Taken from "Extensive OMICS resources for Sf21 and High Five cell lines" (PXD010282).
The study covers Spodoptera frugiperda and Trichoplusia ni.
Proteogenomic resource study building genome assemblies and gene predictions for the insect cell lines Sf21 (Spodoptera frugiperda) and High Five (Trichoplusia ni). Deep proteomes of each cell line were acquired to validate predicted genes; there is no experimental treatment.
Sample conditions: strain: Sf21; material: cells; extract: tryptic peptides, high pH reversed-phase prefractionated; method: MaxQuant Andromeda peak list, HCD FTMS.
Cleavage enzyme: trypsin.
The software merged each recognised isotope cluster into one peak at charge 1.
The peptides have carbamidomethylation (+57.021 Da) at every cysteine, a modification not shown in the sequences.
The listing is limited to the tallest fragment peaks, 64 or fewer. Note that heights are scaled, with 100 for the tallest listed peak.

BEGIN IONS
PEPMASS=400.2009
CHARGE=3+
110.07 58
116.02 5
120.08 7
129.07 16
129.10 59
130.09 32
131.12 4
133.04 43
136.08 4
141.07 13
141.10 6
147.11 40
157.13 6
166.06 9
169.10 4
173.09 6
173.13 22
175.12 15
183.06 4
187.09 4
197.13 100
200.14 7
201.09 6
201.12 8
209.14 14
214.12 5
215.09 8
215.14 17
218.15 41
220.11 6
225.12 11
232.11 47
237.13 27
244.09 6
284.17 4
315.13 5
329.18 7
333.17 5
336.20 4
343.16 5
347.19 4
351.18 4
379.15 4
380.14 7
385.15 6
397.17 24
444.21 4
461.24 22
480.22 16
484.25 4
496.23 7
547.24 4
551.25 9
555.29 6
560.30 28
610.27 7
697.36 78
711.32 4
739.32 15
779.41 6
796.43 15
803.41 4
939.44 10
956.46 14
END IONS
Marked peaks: 697.36 (y6) | 129.10 (y1-H2O) | 110.07 (immonium H) | 133.04 (immonium C(cam)) | 218.15 (y2) | 147.11 (y1) | 130.09 (y1-NH3) | 560.30 (y5) | 237.13 (int VH) | 397.17 (int CVH) | 461.24 (y4) | 215.14 (a2) | 480.22 (int HVNE) | 796.43 (y7) | 209.14 (int VH-CO) | 956.46 (y8) | 225.12 (b2-H2O) | 939.44 (y8-NH3) | 201.12 (y2-NH3) | 496.23 (int CVHV) | 329.18 (y3-H2O) | 200.14 (y2-H2O) | 779.41 (y7-NH3) | 385.15 (b3-H2O) | 201.09 (int EA) | 173.09 (int EA-CO) | 244.09 (int NE) | 315.13 (int NEA) | 343.16 (int VNE) | 214.12 (int VN) | 444.21 (y4-NH3) | 336.20 (int VHV) | 347.19 (y3) | 351.18 (int HVN)
Candidates:
- ELCVHVNEAK	high
Mods: only the fixed ones
Calculated mass: 1197.5812 Da
Mass error: -0.3 ppm
Backbone bonds with an ion: 8 of 9
Precursor neutral mass: 1197.581 Da
Residues whose order the peaks leave open: E1-L2